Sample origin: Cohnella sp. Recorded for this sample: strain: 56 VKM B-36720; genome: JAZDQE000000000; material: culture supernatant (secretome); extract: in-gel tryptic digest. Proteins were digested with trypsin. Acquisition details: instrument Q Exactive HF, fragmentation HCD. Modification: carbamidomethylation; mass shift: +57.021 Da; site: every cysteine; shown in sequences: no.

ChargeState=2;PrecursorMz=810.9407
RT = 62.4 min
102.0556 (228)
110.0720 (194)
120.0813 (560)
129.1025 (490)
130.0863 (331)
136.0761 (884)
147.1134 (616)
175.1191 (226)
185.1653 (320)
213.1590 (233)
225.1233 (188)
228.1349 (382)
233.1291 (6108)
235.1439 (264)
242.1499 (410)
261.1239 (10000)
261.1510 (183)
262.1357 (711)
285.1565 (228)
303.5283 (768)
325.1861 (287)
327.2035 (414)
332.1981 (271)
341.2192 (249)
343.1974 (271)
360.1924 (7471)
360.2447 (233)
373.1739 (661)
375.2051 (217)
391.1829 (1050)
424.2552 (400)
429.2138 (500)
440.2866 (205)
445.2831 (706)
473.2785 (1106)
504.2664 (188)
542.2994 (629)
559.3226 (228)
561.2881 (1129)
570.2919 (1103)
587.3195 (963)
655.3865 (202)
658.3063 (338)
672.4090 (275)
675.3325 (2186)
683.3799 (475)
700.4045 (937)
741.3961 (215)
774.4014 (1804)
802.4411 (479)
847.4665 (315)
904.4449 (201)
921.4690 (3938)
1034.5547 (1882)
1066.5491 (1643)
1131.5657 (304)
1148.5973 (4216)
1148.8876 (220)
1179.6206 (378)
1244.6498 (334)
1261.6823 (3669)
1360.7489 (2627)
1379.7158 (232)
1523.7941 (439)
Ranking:
1. PYVINLFVNGIEDK (0.99)
Cleavages seen: 11 of 13 | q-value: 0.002 | Source protein: ABC transporter substrate-binding protein (KB449_19570, A0ABT6TMN1) | Position in protein: 396-409 | Neutral mass: 1619.867 Da | Order not fixed by the main ion series: P1-Y2, E12-D13
Peak identities: 147.1134 [y1], 391.1829 [y3], 504.2664 [y4], 561.2881 [y5], 675.3325 [y6], 774.4014 [y7], 921.4690 [y8], 1034.5547 [y9], 1148.5973 [y10], 1261.6823 [y11], 1360.7489 [y12], 261.1239 [b2], 360.1924 [b3], 473.2785 [b4], 587.3195 [b5], 700.4045 [b6], 847.4665 [b7], 129.1025 [y1-H2O], 130.0863 [y1-NH3], 373.1739 [y3-H2O], 658.3063 [y6-NH3], 904.4449 [y8-NH3], 1131.5657 [y10-NH3], 1244.6498 [y11-NH3], 570.2919 [b5-NH3], 683.3799 [b6-NH3], 233.1291 [a2], 332.1981 [a3], 445.2831 [a4], 559.3226 [a5], 672.4090 [a6], 185.1653 [int(VI-CO)], 213.1590 [int(VI)], 228.1349 [int(IN)], 285.1565 [int(NGI)], 327.2035 [int(VIN)], 341.2192 [int(INL)], 375.2051 [int(NLF)], 440.2866 [int(VINL)], 102.0556 [immonium E], 120.0813 [immonium F], 136.0761 [immonium Y]